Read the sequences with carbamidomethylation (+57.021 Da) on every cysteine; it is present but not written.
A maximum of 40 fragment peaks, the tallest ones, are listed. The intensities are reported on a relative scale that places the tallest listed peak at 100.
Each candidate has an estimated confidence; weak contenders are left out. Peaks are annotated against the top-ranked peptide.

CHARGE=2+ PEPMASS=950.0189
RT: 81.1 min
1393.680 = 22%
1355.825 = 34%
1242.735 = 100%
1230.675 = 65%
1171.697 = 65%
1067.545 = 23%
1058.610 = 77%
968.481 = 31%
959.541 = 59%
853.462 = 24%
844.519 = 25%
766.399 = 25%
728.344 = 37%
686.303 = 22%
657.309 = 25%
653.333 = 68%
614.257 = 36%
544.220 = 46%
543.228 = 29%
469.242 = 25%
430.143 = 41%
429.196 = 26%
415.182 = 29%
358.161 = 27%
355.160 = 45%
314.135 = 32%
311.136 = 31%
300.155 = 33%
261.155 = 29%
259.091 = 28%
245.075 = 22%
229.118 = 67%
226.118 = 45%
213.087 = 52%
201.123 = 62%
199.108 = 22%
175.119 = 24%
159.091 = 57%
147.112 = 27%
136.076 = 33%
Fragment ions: 147.11 y1, 844.52 y7, 959.54 y8, 1058.61 y9, 1171.70 y10, 1242.74 y11, 1355.83 y12, 229.12 b2, 300.16 b3, 415.18 b4, 544.22 b5, 657.31 b6, 728.34 b7, 201.12 a2, 245.08 int(DE), 358.16 int(DEL), 429.20 int(LADE)
Sequences that fit:
1. DLADELALVDVIEDKLK (confidence 99%)
PTMs: none; Calculated monoisotopic mass: 1898.0248 Da; Protein match: L-lactate dehydrogenase A chain (LDHA, P00338); Organism: Homo sapiens; Order taken from the database: D1-L2, V11-L16

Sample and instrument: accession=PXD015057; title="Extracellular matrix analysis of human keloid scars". The specimen is from Homo sapiens. Experimental condition: material: dermis (de-epithelialized skin); extract: 0.5 M sodium chloride (loosely bound ECM fraction). Proteins were proteolysed with trypsin. Note that the instrument was Q Exactive.